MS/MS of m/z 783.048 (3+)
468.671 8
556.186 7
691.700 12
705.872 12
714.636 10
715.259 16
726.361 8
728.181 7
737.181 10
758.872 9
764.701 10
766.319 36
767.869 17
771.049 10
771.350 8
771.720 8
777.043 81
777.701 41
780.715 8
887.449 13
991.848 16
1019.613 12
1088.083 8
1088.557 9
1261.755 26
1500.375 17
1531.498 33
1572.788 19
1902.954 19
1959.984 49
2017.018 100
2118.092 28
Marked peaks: {"y12(2+)": 705.87, "y15(2+) +SIY": 887.45, "y16 +E": 1902.95, "y17 +G": 1959.98, "y18 +G": 2017.02, "y19 +T": 2118.09, "p-18(3+)": 777.04}
Possible identities:
1. GN[Deamidated]GTGGESIYGEKFADENFLLK	uncertain
2. GNGTGGESIYGEKFADENFLLK picked at isotope +1	outside chance
Deamidation and a 13C precursor both add about 1 Da.

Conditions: Sample source (organism): Pythium sp. PV So7. The sample: strain: Pi-S; material: cell-free culture filtrate; medium: Sabouraud dextrose broth; time: 7 days; treatment: 37 °C (body temperature). The enzyme used for digestion was trypsin. The instrument was Bruker Daltonics micrOTOF series.